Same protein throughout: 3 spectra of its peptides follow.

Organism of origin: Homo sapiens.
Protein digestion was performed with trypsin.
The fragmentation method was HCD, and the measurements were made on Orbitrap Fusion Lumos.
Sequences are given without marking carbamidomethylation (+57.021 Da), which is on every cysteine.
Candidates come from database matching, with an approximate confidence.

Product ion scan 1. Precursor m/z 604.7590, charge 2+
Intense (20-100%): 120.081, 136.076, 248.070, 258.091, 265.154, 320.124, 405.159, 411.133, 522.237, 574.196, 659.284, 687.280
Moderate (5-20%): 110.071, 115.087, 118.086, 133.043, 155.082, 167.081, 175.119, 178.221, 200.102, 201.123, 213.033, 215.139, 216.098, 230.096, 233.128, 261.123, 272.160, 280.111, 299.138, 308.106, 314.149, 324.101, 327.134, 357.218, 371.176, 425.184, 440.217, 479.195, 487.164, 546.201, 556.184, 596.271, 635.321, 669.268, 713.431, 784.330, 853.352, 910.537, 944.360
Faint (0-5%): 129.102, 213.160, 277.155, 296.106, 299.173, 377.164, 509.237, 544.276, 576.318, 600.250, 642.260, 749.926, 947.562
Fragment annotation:
ion	m/z
y1+	118.086
imm(F)	120.081
imm(C(cam))	133.043
imm(Y)	136.076
internal PC-CO	230.096
b2+	248.070
internal PC	258.091
y2+	265.154
internal YL	277.155
internal CF-CO	280.111
internal CY-CO	296.106
internal YY-CO	299.138
internal CF	308.106
internal CY	324.101
internal YY	327.134
internal LPC	371.176
internal PCF	405.159
b3+	411.133
y3+	425.184
internal YYL	440.217
internal CYY	487.164
y4+	522.237
a4+	546.201
b4-H2O+	556.184
b4+	574.196
internal CYYL	600.250
y5+	635.321
a5+	659.284
b5-H2O+	669.268
b5+	687.280
b6+	784.330
b7+	944.360
Putative IDs:
1. SCYYLPCFV, 99%

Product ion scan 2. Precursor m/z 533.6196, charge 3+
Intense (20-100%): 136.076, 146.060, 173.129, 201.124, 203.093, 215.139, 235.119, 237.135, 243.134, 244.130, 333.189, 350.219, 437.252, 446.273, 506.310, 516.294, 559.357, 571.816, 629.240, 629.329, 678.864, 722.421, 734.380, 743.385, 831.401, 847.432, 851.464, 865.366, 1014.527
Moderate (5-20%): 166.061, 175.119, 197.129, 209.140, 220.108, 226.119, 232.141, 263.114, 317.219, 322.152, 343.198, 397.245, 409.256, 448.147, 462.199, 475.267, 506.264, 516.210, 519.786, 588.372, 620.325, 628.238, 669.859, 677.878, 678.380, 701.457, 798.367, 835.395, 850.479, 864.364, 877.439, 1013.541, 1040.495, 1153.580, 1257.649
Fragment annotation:
ion	m/z
imm(Y)	136.076
y1+	175.119
a2+	215.139
y2+	232.141
b2+	243.134
internal N[Deamidated]K	244.130
y3+	333.189
internal VN[Deamidated]K	343.198
y4+	446.273
internal VN[Deamidated]KY	506.264
y5+	559.357
y9++	571.816
y10-H2O++	620.325
y10++	629.329
y11-H2O++	669.859
y11++	678.864
y6+	722.421
y12-H2O++	734.380
y12++	743.385
y7+	851.464
b7+	877.439
y8+	1014.527
b8+	1040.495
b9+	1153.580
y10+	1257.649
Putative IDs:
1. LEVN[Deamidated]KYQ[Deamidated]YLLTGR, 99%

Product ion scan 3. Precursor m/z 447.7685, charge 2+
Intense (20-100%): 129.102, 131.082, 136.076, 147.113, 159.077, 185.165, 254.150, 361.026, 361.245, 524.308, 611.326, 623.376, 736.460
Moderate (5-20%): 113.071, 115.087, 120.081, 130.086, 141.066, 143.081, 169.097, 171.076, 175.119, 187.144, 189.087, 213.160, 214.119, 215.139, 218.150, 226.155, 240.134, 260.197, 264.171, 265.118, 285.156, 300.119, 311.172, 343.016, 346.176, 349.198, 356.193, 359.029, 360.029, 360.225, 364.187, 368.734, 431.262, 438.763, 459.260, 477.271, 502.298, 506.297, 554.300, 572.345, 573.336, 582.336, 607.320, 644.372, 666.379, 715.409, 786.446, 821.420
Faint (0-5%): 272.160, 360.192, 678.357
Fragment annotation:
ion	m/z
y1-H2O+	129.102
y1-NH3+	130.086
a2+	131.082
imm(Y)	136.076
b2-H2O+	141.066
y1+	147.113
b2+	159.077
internal LV-CO	185.165
internal TL-CO	187.144
internal LV	213.160
internal TL	215.139
b3-H2O+	254.150
y2+	260.197
internal YT	265.118
b3+	272.160
internal VYT-H2O	346.176
y6-NH3++	360.225
y3+	361.245
internal VYT	364.187
y6++	368.734
precursor-H2O++	438.763
internal TLVY	477.271
y4-H2O+	506.297
y4+	524.308
y5+	623.376
y6+	736.460
Putative IDs:
1. GTLVYTIK, 99%

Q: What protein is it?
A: Metalloproteinase inhibitor 3 (TIMP3, P35625).

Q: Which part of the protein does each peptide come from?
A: GTLVYTIK (58-65), LEVNKYQYLLTGR (95-107), SCYYLPCFV (149-157).

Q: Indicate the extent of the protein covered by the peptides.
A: Covered residues: 30/211 (14%).